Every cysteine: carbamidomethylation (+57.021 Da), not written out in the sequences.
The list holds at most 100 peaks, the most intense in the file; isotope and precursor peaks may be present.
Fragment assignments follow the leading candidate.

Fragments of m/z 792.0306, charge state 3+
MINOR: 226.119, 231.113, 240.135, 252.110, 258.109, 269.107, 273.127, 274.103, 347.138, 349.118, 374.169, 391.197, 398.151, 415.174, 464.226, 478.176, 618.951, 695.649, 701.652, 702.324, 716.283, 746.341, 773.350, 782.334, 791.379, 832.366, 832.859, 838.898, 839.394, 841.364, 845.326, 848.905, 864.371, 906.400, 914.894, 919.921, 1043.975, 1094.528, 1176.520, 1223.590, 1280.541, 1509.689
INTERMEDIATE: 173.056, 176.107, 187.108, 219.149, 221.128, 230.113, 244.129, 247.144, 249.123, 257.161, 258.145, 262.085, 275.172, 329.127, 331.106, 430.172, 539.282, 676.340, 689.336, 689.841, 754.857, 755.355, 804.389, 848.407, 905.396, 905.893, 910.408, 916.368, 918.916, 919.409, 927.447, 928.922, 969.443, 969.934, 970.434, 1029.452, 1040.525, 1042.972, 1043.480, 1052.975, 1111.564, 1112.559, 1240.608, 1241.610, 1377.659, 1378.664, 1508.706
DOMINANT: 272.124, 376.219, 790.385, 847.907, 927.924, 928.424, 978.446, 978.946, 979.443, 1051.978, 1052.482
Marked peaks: b3 = 272.12; y16++ = 978.45; y16++ iso1 = 978.95; y3 = 376.22; y15++ iso1 = 928.42; y15++ = 927.92; y17++ = 1051.98; y14++ = 847.91; y6 = 790.39; y17++ iso1 = 1052.48; y16++ iso2 = 979.44; y7 = 927.45; y4 = 539.28; y9 = 1111.56; y12++ = 754.86; a3 = 244.13; y11 = 1377.66; y11++ = 689.34; y10 = 1240.61; y16-NH3++ = 969.93; y5 = 676.34; int VF-CO = 219.15; y14++ iso1 = 848.41; int FT-CO = 221.13; int FT = 249.12; b2 = 173.06; y16-NH3++ iso1 = 970.43; y15-NH3++ = 919.41; y2-NH3 = 258.15; y12 = 1508.71; y12++ iso1 = 755.36; y8 = 1040.53; y11 iso1 = 1378.66; y15++ iso2 = 928.92; y15-H2O++ = 918.92; y17++ iso2 = 1052.98; y17-H2O++ = 1042.97; y2 = 275.17; int TC = 262.09; y11++ iso1 = 689.84; y2-H2O = 257.16; int TQ = 230.11; y17-H2O++ iso1 = 1043.48; int VF = 247.14; y16-H2O++ = 969.44; int SV = 187.11; y13++ = 804.39; y7-NH3 = 910.41; int TCS-H2O = 331.11; y9 iso1 = 1112.56; y10 iso1 = 1241.61; int CSV-H2O = 329.13; y17-H2O++ iso2 = 1043.98; int CSV = 347.14; int MH = 269.11; int TCS = 349.12; y6-NH3 = 773.35; int HN = 252.11; b3 iso1 = 273.13; y14-NH3++ = 839.39; y10-NH3 = 1223.59; int MHE = 398.15; y14++ iso2 = 848.91; int NHY = 415.17; b15-NH3++ = 841.36; y9-NH3 = 1094.53; int CSVM = 478.18; y17+++ = 701.65; y14-H2O++ = 838.90; y7++ = 464.23; int FT-H2O = 231.11; y12-NH3++ = 746.34
Assignment: GDVFTCSVMHEALHNHYTQK
Chance of being right: 99%
Modified residues: only the fixed ones; Formula: C102H152N30O32S2; Precursor error: +2.9 ppm; Explained intensity: 85%; Cleavages seen: 17 of 19; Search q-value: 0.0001; Residues whose order the peaks leave open: G1-D2, Q19-K20

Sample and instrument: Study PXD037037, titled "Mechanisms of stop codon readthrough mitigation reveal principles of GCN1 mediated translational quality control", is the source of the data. The study's record names Caenorhabditis elegans and Homo sapiens. The protease here was trypsin. MS/MS on Q Exactive HF, fragmentation by HCD.